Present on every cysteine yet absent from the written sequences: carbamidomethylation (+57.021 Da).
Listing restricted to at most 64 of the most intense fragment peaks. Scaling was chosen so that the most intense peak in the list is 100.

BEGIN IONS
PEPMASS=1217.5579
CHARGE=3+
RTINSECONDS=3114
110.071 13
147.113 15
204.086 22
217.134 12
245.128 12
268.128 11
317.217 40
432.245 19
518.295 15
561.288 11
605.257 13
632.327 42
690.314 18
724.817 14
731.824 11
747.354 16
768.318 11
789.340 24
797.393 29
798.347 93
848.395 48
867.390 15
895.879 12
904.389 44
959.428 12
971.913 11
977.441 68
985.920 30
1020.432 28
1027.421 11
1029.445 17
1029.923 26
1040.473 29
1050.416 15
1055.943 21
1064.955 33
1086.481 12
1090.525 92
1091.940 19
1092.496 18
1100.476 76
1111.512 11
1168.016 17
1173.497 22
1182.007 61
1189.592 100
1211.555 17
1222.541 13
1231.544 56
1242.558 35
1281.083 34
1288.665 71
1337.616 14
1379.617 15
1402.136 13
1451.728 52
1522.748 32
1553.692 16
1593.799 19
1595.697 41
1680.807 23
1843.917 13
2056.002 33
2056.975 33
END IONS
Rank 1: FPTSLGGHGADAMHTDPDYSAAYVVIETDAEDGIK
Chance of being right: 99%
Mods: none; Molecular formula: C159H236N40O57S; Monoisotopic mass: 3649.6519 Da; Bond coverage: 23 of 34; Taxon: Homo sapiens; Precursor neutral mass: 3649.652 Da; Stretches of unproven order: F1-P2, T3-H8, G9-D11, T15-D16, P17-D18, G33-I34
Explained peaks: {"y1": 147.113, "y3": 317.217, "y4": 432.245, "y5": 561.288, "y6": 632.327, "y7": 747.354, "y8": 848.395, "y9": 977.441, "y10": 1090.525, "y11": 1189.592, "y12": 1288.665, "y13": 1451.728, "y14": 1522.748, "y15": 1593.799, "y17": 1843.917, "y19": 2056.002, "b2": 245.128, "b8": 797.393, "b11": 1040.473, "b12": 1111.512, "b13": 1242.558, "b14": 1379.617, "b14++": 690.314, "b16": 1595.697, "b16++": 798.347, "b18++": 904.389, "b19++": 985.920, "b20++": 1029.445, "b21++": 1064.955, "b22++": 1100.476, "b23++": 1182.007, "b24++": 1231.544, "b25++": 1281.083, "b26++": 1337.616, "b27++": 1402.136, "y9-H2O": 959.428, "b15-H2O++": 731.824, "b16-H2O++": 789.340, "b20-H2O++": 1020.432, "b21-H2O++": 1055.943, "b24-H2O++": 1222.541, "a2": 217.134, "precursor-H2O+++": 1211.555, "int. PDYSAA": 605.257, "imm H": 110.071}

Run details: Source organism: Homo sapiens. The digesting enzyme was trypsin. For these spectra the fragmentation method was HCD.